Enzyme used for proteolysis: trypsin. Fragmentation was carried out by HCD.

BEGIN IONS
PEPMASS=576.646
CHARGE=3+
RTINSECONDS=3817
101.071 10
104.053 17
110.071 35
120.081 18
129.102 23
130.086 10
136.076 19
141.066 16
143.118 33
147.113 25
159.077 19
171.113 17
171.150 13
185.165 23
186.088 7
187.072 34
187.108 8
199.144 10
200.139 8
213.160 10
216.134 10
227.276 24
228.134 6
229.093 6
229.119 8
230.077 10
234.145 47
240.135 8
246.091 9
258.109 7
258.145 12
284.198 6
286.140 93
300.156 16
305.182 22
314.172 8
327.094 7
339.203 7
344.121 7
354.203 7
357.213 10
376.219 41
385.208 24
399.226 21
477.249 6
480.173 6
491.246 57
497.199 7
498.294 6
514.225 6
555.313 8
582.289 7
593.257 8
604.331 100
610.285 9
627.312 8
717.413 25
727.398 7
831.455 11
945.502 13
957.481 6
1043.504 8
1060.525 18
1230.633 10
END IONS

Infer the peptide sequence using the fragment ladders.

The precursor, m/z 576.646 with charge state 3+, has neutral mass 1726.916 Da.

Take water plus a proton (19.018) as the start and read the y series from the C-terminus:
y1 147.113: +128.095 = K
y2 234.145: +87.032 = S
y3 305.182: +71.037 = A
y4 376.219: +71.037 = A
y5 491.246: +115.027 = D
y6 604.331: +113.085 = L/I
y7 717.413: +113.082 = L/I
y8 831.455: +114.042 = N
y9 945.502: +114.047 = N
y10 1060.525: +115.023 = D
y12 1230.633: +170.108 = a gap consistent with A + V, or G + L/I
Last y -> MH+ (whole peptide): 497.29 = a gap, left open

For the b series, read from the N-terminus and start from a proton (1.007):
b(n) 187.072: +186.065 = a gap consistent with W, or A + D, or E + G
b(n) 286.140: +99.068 = V
b(n) 385.208: +99.068 = V
b(n) 498.294: +113.086 = L/I
b(n) 555.313: +57.019 = G

Across the two ladders, b 555.313 to the complement of y 1060.525: 113.09 = L/I

Putting the steps together: (186.065 Da)VVLGLDNNLLDAASK. This is not a full sequence. Any L could be I.

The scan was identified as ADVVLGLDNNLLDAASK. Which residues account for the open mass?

Gap 186.065 -> AD (186.064)
The whole peptide comes to 1726.910 Da, against 1726.916 measured.

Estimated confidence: very strong, 99%
Ion assignments: {"147.113": "y1+", "234.145": "y2+", "305.182": "y3+", "376.219": "y4+", "491.246": "y5+", "604.331": "y6+", "717.413": "y7+", "831.455": "y8+", "945.502": "y9+", "1060.525": "y10+", "1230.633": "y12+", "187.072": "b2+", "286.140": "b3+", "385.208": "b4+", "498.294": "b5+", "555.313": "b6+", "129.102": "y1-H2O+", "130.086": "y1-NH3+", "216.134": "y2-H2O+", "1043.504": "y10-NH3+", "159.077": "a2+", "258.145": "a3+", "357.213": "a4+", "143.118": "internal LG-CO", "171.113": "internal LG", "171.150": "internal VV-CO", "185.165": "internal VL-CO", "199.144": "internal VV", "200.139": "internal NL-CO", "213.160": "internal VL", "228.134": "internal NL", "229.093": "internal NN", "229.119": "internal LD", "230.077": "internal DN", "258.109": "internal DAA", "284.198": "internal LGL", "300.156": "internal LDA", "314.172": "internal DVV", "344.121": "internal DNN", "399.226": "internal LGLD"}